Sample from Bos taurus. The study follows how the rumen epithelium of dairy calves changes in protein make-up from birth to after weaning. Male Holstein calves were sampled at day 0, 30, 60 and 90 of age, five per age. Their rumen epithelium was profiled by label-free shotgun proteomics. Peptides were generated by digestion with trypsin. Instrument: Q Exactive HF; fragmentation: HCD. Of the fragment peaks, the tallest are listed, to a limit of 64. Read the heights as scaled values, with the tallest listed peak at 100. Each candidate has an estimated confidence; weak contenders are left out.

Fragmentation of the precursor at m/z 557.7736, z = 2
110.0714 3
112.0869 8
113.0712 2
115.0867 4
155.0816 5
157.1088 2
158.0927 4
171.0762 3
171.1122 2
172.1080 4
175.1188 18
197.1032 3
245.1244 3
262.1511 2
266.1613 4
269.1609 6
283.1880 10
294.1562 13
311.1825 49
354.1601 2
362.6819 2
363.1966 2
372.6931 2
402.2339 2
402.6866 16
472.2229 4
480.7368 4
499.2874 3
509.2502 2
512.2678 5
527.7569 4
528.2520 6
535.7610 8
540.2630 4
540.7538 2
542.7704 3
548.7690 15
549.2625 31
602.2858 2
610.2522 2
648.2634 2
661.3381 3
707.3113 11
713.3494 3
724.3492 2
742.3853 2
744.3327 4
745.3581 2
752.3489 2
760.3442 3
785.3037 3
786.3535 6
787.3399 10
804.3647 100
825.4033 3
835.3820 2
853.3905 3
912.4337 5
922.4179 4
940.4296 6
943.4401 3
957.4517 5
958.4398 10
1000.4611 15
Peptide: PGRPPSC[Carbamidomethyl]TSR
Assignment confidence: 0.99
Modifications: carbamidomethylation on C7; Elemental formula: C44H75N17O15S; Calculated monoisotopic mass: 1113.5349 Da; Precursor error: -2.0 ppm; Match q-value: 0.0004; Protein: Plakophilin-1 (PKP1, Q28161); Residues: 201-210; Organism: Bos taurus; Neutral mass: 1113.533 Da; Residues whose order the peaks leave open: P5-C7
Assignments:
110.0714 3 none
112.0869 8 immonium R-NH3
113.0712 2 none
115.0867 4 none
155.0816 5 b2
157.1088 2 y1-H2O
158.0927 4 y1-NH3
171.0762 3 none
171.1122 2 none
172.1080 4 none
175.1188 18 y1
197.1032 3 none
245.1244 3 y2-NH3
262.1511 2 y2
266.1613 4 none
269.1609 6 none
283.1880 10 a3
294.1562 13 b3-NH3
311.1825 49 b3
354.1601 2 y6^2
362.6819 2 none
363.1966 2 y3
372.6931 2 none
402.2339 2 none
402.6866 16 y7^2
472.2229 4 y8-NH3^2
480.7368 4 y8^2
499.2874 3 none
509.2502 2 y9^2
512.2678 5 none
527.7569 4 none
528.2520 6 none
535.7610 8 none
540.2630 4 none
540.7538 2 none
542.7704 3 none
548.7690 15 prec-H2O^2
549.2625 31 prec-NH3^2
602.2858 2 none
610.2522 2 none
648.2634 2 none
661.3381 3 none
707.3113 11 y6
713.3494 3 none
724.3492 2 none
742.3853 2 none
744.3327 4 none
745.3581 2 none
752.3489 2 b7
760.3442 3 none
785.3037 3 none
786.3535 6 y7-H2O
787.3399 10 y7-NH3
804.3647 100 y7
825.4033 3 a8
835.3820 2 b8-H2O
853.3905 3 b8
912.4337 5 a9
922.4179 4 b9-H2O
940.4296 6 b9
943.4401 3 y8-NH3
957.4517 5 none
958.4398 10 none
1000.4611 15 y9-NH3